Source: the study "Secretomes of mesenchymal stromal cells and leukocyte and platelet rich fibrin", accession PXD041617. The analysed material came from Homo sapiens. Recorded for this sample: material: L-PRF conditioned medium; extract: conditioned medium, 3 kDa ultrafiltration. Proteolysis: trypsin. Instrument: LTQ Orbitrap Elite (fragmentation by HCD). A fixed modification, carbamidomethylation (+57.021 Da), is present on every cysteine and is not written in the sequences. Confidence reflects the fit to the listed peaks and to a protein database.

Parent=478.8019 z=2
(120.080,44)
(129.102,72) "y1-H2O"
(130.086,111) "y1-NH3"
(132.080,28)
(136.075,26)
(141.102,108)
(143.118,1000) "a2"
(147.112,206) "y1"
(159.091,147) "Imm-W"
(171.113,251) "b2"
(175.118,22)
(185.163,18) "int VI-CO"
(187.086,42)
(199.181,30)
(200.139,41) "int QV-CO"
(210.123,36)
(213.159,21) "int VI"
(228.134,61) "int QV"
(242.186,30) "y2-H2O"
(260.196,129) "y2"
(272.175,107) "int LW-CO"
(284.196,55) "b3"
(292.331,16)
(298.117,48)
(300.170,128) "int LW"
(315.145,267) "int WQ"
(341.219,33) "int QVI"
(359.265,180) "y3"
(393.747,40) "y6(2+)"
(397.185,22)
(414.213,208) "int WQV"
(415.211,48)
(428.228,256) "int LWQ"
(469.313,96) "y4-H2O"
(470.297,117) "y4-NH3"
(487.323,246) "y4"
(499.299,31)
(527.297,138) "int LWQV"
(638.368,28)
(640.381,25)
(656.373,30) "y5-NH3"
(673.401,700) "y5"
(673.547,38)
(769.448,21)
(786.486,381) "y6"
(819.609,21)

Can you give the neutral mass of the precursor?
955.589 Da, from (m/z − 1.00728) × 2.

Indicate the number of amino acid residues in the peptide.
It has 8 residues.

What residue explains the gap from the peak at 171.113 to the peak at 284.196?
gap=113.083; residue=leucine or isoleucine (L/I); residue mass=113.084

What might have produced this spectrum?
{"GLLWQVIK": "99%"}

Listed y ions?
y1, y2, y3, y4, y5 and y6.

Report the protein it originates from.
Plastin-2 (LCP1, P13796), residues 226 to 233.

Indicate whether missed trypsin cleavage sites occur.
No missed sites.

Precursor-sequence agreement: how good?
The error is +3.9 ppm relative to the theoretical m/z of 478.8000.